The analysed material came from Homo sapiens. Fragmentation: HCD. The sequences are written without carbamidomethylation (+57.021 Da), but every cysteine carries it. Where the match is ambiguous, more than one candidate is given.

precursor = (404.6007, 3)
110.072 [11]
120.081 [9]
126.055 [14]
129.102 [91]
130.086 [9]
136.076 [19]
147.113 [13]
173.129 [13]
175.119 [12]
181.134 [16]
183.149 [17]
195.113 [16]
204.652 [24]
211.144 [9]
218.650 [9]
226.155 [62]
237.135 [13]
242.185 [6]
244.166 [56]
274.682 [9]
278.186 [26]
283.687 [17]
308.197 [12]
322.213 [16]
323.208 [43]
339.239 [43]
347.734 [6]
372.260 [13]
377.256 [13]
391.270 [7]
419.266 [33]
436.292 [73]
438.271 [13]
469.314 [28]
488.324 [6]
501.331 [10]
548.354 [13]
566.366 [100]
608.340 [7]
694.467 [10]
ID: KIPPPLPPKPK
Confidence: 0.99
Chemical formula: C60H102N14O12 | Monoisotopic mass: 1210.7802 Da | Matched intensity: 73% | Bonds covered: 8 of 10 | Protein match: Mitogen-activated protein kinase kinase kinase kinase 3 (MAP4K3, Q8IVH8) | Location: 430-440 | Protein's organism: Homo sapiens | Observed mass: 1210.780 Da
Marked peaks:
- y1 +K, 147.113
- y2 +P, 244.166
- y3 +K, 372.260
- y4 +P, 469.314
- y5 +P, 566.366
- y5^2, 283.687
- b2 +KI, 242.185
- b3 +P, 339.239
- b4 +P, 436.292
- b4^2, 218.650
- y1-H2O, 129.102
- y1-NH3, 130.086
- y2-H2O, 226.155
- b3-NH3, 322.213
- b4-NH3, 419.266
- internal IP-CO, 183.149
- internal PP, 195.113
- internal IP, 211.144
- internal IPP, 308.197
- internal PPK, 323.208